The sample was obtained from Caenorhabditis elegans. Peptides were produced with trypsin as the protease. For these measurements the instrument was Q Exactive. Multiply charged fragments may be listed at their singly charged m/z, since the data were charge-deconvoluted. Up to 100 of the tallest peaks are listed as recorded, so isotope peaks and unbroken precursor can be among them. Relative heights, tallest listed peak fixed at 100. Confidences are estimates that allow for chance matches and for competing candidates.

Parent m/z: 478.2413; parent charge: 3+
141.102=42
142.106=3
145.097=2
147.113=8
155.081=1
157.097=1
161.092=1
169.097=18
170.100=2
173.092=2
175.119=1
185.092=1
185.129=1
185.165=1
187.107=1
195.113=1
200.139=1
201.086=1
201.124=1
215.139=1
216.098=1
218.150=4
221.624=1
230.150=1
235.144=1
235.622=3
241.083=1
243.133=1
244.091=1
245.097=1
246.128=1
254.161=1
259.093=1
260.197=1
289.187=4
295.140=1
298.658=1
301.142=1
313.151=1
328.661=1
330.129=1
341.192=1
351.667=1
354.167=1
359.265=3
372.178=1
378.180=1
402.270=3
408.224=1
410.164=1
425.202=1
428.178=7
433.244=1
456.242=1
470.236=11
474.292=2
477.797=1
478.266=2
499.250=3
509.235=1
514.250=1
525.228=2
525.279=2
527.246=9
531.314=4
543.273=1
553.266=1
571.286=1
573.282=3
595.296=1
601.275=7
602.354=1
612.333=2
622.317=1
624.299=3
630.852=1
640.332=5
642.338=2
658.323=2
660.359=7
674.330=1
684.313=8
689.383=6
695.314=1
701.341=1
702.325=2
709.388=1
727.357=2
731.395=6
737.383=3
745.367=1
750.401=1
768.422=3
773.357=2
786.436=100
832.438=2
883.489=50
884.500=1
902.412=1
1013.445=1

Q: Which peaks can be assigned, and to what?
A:
147.11  y1 +K
218.15  y2 +A
289.19  y3 +A
145.10  y3²⁺
402.27  y4 +L
531.31  y5 +E
660.36  y6 +E
731.40  y7 +A
832.44  y8 +T
254.16  b2 +PR
341.19  b3 +S
470.24  b4 +E
235.62  b4²⁺
601.28  b5 +M
301.14  b5²⁺
702.33  b6 +T
351.67  b6²⁺
773.36  b7 +A
902.41  b8 +E
200.14  y2-H2O
201.12  y2-NH3
684.31  b6-H2O
378.18  b7-H2O²⁺
1013.45  b9-H2O
573.28  a5
674.33  a6
745.37  a7
330.13  internal AEE
354.17  internal EEL-H2O
372.18  internal EEL

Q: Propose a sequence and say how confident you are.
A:
- PRSEMTAEELAAK, 0.99